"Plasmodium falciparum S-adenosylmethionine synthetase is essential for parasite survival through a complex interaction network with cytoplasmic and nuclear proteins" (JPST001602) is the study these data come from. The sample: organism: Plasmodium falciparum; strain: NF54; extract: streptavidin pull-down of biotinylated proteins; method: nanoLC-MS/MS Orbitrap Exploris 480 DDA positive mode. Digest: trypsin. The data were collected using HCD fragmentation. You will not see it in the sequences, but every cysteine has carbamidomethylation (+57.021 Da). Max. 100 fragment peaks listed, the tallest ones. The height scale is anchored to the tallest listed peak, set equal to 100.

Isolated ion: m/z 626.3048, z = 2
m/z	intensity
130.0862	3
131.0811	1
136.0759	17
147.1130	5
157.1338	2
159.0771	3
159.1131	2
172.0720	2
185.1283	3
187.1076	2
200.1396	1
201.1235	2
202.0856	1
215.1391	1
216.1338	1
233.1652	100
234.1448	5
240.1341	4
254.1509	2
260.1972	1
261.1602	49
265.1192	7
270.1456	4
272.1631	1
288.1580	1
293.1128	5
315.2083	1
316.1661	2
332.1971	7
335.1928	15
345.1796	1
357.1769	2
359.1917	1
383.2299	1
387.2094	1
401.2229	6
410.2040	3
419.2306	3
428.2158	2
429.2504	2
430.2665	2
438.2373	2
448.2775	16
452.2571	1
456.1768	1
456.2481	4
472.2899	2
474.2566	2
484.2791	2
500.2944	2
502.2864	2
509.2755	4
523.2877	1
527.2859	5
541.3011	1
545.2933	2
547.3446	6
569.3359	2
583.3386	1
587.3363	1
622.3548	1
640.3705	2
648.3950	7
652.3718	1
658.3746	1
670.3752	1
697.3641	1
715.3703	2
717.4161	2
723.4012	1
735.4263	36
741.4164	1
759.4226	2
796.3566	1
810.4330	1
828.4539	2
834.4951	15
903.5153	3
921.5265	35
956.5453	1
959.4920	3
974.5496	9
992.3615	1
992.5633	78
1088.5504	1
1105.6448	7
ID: YEMIEYYLK [0.90]
PTMs: none
Formula: C60H86N10O17S
Calculated monoisotopic mass: 1250.5893 Da
Precursor error: +4.6 ppm
Backbone bonds with an ion: 6 of 8
Stretches of unproven order: E5-Y7
Interpreted peaks: Y immonium (136.08), a2 (265.12), y1 (147.11), b2 (293.11), y7 (959.49), y1-NH3 (130.09), y6 (828.45), y5 (715.37), y6-H2O (810.43), y5-H2O (697.36), y2 (260.20), y8 (1088.55)
Further peaks fit a co-eluting peptide: FLASVSTVLTSK [z=2] - y2 (234.14), b2 (261.16), b3 (332.20), y3 (335.19), b4 (419.23), y4 (448.28), y5 (547.34), y6 (648.40), y7 (735.43), y8 (834.50), y9 (921.53), y10 (992.56), y11 (1105.64)